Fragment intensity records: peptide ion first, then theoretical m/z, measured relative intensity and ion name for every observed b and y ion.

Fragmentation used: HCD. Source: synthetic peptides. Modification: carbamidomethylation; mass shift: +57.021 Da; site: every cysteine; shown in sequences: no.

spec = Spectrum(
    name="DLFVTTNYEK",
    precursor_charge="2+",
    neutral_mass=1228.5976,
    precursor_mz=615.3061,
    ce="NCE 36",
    x=np.array([147.113, 229.118, 276.155, 376.187, 439.219, 475.255, 553.262, 654.309, 755.357, 854.425, 1001.494]),
    h=np.array([14, 100, 17, 27, 32, 2, 24, 30, 98, 47, 24]),
    assignment=["y1", "b2", "y2", "b3", "y3", "b4", "y4", "y5", "y6", "y7", "y8"]
)

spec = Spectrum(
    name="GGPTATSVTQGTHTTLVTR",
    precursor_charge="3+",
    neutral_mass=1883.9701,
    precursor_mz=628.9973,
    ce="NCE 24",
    x=np.array([212.103, 313.151, 384.188, 414.240, 485.235, 493.275, 557.304, 572.267, 589.367, 607.828, 657.362, 690.414, 700.878, 751.402, 786.921, 827.473, 837.444, 885.971, 985.543]),
    h=np.array([3, 8, 19, 2, 4, 3, 3, 2, 1, 15, 13, 3, 35, 100, 45, 2, 18, 2, 3]),
    assignment=["b3", "b4", "b5", "y7++", "b6", "y9++", "y10++", "b7", "y5", "y11++", "y12++", "y6", "y13++", "y14++", "y15++", "y7", "y16++", "y17++", "y9"]
)

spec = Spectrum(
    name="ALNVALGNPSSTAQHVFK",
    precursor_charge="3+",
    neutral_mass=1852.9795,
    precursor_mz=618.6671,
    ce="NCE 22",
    x=np.array([185.128, 294.181, 299.171, 398.240, 469.277, 530.309, 551.288, 582.361, 608.309, 636.820, 693.362, 728.881, 778.415, 830.452, 835.436, 917.484, 1101.569]),
    h=np.array([10, 2, 22, 13, 7, 1, 11, 5, 5, 41, 38, 100, 21, 1, 40, 2, 7]),
    assignment=["b2", "y2", "b3", "b4", "b5", "y4", "y10++", "b6", "y11++", "y12++", "y13++", "y14++", "y15++", "y7", "y16++", "y8", "y10"]
)

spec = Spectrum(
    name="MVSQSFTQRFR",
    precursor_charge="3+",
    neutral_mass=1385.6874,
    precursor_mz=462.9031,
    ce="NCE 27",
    x=np.array([175.119, 231.116, 471.251, 535.281, 578.797, 628.331]),
    h=np.array([1, 5, 4, 4, 100, 28]),
    assignment=["y1", "b2", "y7++", "y8++", "y9++", "y10++"]
)

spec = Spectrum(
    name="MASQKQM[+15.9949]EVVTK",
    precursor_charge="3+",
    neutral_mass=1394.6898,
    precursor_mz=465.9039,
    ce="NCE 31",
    x=np.array([147.113, 203.085, 248.160, 347.229, 446.297, 489.768, 553.797, 575.340, 597.313, 632.832, 722.375, 850.434, 978.529]),
    h=np.array([79, 33, 100, 42, 30, 24, 8, 35, 75, 76, 12, 18, 19]),
    assignment=["y1", "b2", "y2", "y3", "y4", "y8++", "y9++", "y5", "y10++", "y11++", "y6", "y7", "y8"]
)

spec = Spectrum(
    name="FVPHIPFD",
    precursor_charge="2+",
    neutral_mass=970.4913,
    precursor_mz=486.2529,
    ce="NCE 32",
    x=np.array([134.045, 247.144, 281.113, 297.674, 346.200, 378.166, 481.256, 491.250, 594.340, 628.309, 691.393, 725.362]),
    h=np.array([50, 69, 31, 8, 5, 100, 23, 62, 38, 7, 9, 98]),
    assignment=["y1", "b2", "y2", "b5++", "b6++", "y3", "b4", "y4", "b5", "y5", "b6", "y6"]
)